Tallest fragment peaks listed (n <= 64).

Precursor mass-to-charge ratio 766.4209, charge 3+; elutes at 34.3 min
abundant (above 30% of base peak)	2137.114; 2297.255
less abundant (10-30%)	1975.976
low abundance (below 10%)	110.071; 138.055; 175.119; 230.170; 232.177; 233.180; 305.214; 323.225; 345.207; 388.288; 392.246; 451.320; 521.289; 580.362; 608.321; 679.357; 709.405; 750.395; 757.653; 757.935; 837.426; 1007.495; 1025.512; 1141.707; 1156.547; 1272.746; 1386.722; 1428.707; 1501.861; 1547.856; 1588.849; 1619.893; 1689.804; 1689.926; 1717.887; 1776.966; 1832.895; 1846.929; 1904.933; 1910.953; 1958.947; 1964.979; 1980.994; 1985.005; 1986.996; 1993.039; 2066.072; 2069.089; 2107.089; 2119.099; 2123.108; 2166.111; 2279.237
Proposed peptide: (+304.21)-SESAASSTMK(+304.21)EEK(+304.21)
Confidence in the match: 90%
Lower-ranked matches: none close
Formula: C78[13C]21H168N18[15N]6O34S
Monoisotopic mass: 2296.2402 Da
Intensity explained: 37%
Bonds covered: 11 of 12
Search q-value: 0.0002
Protein: Telomeric repeat-binding factor (Terf2, D3ZJF7)
Order not shown by the fragments: S7-T8
Annotated peaks: 451.320 (y_1) | 580.362 (y_2) | 709.405 (y_3) | 1141.707 (y_4) | 1272.746 (y_5) | 1547.856 (y_8) | 1689.926 (y_10) | 1776.966 (y_11) | 392.246 (b_1) | 521.289 (b_2) | 608.321 (b_3) | 679.357 (b_4) | 750.395 (b_5) | 837.426 (b_6) | 1025.512 (b_8) | 1156.547 (b_9) | 1588.849 (b_10) | 1717.887 (b_11) | 1846.929 (b_12) | 1007.495 (b_8-H2O) | 2297.255 (precursor) | 305.214 (tag ion)

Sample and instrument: The sample is from Rattus norvegicus. Experimental condition: material: hippocampus; time: aged (70 weeks old at start); tmt mix: ethanol gavage and water gavage rats; fraction: 22. Peptides were generated by digestion with trypsin. Note that the instrument was Q Exactive HF.